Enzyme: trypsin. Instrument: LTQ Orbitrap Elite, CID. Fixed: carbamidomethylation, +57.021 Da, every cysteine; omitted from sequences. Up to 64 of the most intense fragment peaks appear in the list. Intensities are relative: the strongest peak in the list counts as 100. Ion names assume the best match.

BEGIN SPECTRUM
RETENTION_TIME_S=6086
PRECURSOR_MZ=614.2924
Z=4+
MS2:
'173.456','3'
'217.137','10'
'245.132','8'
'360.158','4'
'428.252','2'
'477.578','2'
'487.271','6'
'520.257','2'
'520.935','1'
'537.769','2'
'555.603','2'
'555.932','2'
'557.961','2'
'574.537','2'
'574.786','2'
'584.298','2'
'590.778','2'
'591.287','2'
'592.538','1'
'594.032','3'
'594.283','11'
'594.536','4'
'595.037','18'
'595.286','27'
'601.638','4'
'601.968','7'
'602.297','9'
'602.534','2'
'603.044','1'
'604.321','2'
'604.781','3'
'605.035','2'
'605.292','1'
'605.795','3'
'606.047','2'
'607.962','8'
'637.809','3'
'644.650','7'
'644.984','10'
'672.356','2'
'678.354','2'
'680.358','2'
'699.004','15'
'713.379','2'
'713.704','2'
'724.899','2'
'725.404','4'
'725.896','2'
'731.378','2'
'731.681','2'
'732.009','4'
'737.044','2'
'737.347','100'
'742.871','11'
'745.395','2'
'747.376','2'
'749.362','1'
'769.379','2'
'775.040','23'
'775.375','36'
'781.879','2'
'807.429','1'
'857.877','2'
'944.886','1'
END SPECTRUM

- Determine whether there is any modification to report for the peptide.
  No.

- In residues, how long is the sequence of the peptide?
  Peptide length = 20 residues.

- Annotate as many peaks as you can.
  [(537.77, "y9++"), (602.30, "y10++ +E"), (637.81, "y11++ +A"), (477.58, "y12+++ +R"), (520.26, "y13+++ +Q"), (557.96, "y14+++ +L"), (601.64, "y15+++ +M"), (644.65, "y16+++ +E"), (699.00, "y17+++ +Y"), (737.35, "y18+++ +D"), (775.04, "y19+++ +L"), (245.13, "b2 +ML"), (360.16, "b3 +D"), (590.78, "b9++"), (217.14, "a2"), (601.97, "y15+++ isotope"), (644.98, "y16+++ isotope"), (775.38, "y19+++ isotope")]

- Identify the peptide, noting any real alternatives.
  MLDYEMLQRAEAQSRQEAER
Estimated confidence: 99%
Not ruled out: none in contention

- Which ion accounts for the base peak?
  The ion observed at m/z 737.347 is y18+++. It represents the last 18 residues (DYEMLQRAEAQSRQEAER), charge 3+.

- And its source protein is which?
  CAP-Gly domain-containing linker protein 2 (Clip2, Q9Z0H8), residues 764 to 783 (shared; other genes: 1).

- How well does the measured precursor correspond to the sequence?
  Against the calculated m/z of 614.2930, the error is -0.9 ppm.

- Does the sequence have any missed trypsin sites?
  Cleavage was missed after R9 and R15, for a total of 2.